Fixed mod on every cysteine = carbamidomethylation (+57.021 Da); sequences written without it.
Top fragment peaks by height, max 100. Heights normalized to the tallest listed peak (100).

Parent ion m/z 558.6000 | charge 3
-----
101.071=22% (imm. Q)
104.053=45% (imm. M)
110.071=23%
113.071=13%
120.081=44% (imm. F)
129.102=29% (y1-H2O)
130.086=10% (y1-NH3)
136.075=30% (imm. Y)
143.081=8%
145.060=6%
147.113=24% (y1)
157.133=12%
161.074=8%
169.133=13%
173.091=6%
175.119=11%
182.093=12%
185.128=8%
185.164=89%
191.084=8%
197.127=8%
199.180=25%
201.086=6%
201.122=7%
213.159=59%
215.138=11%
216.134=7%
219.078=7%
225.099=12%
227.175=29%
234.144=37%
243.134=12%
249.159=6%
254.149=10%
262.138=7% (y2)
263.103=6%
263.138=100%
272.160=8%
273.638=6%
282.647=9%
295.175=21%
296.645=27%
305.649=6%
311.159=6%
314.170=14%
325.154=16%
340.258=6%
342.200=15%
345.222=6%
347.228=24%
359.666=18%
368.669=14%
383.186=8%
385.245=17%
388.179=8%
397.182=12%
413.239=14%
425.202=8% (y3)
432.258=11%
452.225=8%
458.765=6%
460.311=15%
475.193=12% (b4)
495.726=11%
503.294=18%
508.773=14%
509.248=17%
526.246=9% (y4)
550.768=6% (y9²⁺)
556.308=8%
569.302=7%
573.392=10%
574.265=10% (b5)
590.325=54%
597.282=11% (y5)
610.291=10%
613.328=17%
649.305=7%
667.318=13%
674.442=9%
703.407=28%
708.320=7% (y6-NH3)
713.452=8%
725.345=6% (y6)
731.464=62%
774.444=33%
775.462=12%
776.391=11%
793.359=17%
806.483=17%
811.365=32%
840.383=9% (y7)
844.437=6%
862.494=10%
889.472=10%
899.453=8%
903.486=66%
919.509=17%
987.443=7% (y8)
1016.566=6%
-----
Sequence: VNNM(ox)VLFDQATYDK, 0.90
Elemental formula: C73H112N18O25S
Precursor mass error: +0.9 ppm
Bonds covered: 10 of 13
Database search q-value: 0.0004
Measured neutral mass: 1672.778 Da
Apparently also in the isolation window: VLEALSASGLR, charge 2, m/z 558.33; its peaks: y1 175.119, b2 213.159, b3 342.200, y3 345.222, b4 413.239, y4 432.258, y5 503.294, y6 590.325, y7 703.407, y8 774.444, y9 903.486, y10 1016.566

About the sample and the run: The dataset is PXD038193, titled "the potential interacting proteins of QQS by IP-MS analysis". Sample organism: Arabidopsis thaliana. Digestion protease: trypsin. Acquisition: HCD on LTQ.